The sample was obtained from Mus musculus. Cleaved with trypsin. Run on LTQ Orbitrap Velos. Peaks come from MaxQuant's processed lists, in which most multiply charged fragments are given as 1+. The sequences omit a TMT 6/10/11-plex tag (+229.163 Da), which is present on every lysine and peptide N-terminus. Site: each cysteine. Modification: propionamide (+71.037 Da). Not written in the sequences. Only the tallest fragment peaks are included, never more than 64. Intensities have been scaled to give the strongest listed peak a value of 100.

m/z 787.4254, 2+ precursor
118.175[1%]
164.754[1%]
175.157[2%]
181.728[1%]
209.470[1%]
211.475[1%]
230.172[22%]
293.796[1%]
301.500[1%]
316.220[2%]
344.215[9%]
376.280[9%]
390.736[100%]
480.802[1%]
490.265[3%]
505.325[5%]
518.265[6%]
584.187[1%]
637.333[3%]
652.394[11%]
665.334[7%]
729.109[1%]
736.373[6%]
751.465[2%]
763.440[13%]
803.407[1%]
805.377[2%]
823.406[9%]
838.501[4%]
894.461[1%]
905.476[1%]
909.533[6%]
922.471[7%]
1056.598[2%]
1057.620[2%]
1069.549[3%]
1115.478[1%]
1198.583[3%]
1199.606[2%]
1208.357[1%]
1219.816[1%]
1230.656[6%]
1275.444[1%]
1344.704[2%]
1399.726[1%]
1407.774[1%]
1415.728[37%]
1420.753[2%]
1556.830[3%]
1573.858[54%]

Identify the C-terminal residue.
K, lysine.

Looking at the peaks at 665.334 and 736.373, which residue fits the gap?
The peaks are 71.039 apart, matching alanine (A) with residue mass 71.037.

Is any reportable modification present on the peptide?
No.

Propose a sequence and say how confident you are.
NCFASVFEK
Match confidence: confident, 99%

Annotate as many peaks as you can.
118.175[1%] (?)
164.754[1%] (?)
175.157[2%] (?)
181.728[1%] (?)
209.470[1%] (?)
211.475[1%] (?)
230.172[22%] (cleaved tag)
293.796[1%] (?)
301.500[1%] (?)
316.220[2%] (a1)
344.215[9%] (b1)
376.280[9%] (y1)
390.736[100%] (?)
480.802[1%] (?)
490.265[3%] (a2)
505.325[5%] (y2)
518.265[6%] (b2)
584.187[1%] (?)
637.333[3%] (a3)
652.394[11%] (y3)
665.334[7%] (b3)
729.109[1%] (?)
736.373[6%] (b4)
751.465[2%] (y4)
763.440[13%] (?)
803.407[1%] (?)
805.377[2%] (?)
823.406[9%] (b5)
838.501[4%] (y5)
894.461[1%] (?)
905.476[1%] (?)
909.533[6%] (y6)
922.471[7%] (b6)
1056.598[2%] (y7)
1057.620[2%] (?)
1069.549[3%] (b7)
1115.478[1%] (?)
1198.583[3%] (b8)
1199.606[2%] (?)
1208.357[1%] (?)
1219.816[1%] (?)
1230.656[6%] (y8)
1275.444[1%] (?)
1344.704[2%] (?)
1399.726[1%] (?)
1407.774[1%] (?)
1415.728[37%] (?)
1420.753[2%] (?)
1556.830[3%] (?)
1573.858[54%] (prec)

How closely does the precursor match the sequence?
Theoretical m/z = 787.4261, thus error = -0.9 ppm.

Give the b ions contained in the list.
b1, b2, b3, b4, b5, b6, b7 and b8.

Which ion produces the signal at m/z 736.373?
m/z 736.373 is identified as b4, representing the first 4 residues (NCFA), charge 1+.

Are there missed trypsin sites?
No, none.